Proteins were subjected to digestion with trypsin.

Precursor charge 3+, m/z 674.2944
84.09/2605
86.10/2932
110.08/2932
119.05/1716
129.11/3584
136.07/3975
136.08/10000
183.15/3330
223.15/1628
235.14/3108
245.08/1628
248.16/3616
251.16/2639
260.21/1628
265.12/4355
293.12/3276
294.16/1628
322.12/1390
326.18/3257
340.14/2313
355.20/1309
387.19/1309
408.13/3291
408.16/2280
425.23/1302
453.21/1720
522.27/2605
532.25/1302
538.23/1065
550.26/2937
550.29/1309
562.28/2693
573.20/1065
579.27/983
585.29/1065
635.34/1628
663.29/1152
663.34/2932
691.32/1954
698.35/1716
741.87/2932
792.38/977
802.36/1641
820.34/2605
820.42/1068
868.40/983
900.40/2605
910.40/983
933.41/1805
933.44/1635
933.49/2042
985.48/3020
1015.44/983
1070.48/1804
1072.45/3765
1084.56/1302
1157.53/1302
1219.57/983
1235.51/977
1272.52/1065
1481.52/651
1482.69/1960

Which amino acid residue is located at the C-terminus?
Lysine [K].

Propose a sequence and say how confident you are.
YEDMPIDSHLEEGQETK (confidence 99%)

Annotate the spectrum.
248.16 y2; 562.28 y5; 691.32 y6; 820.34 y7; 933.44 y8; 1070.48 y9; 1157.53 y10; 579.27 y10++; 1272.52 y11; 1482.69 y13; 741.87 y13++; 293.12 b2; 408.13 b3; 802.36 y7-H2O; 265.12 a2; 453.21 int. IDSH; 550.26 int. PIDSH; 663.34 int. PIDSHL; 136.07 immonium Y

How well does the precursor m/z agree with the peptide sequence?
The calculated value is m/z 674.2983, and the resulting error is -5.8 ppm.

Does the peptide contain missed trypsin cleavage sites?
No, none.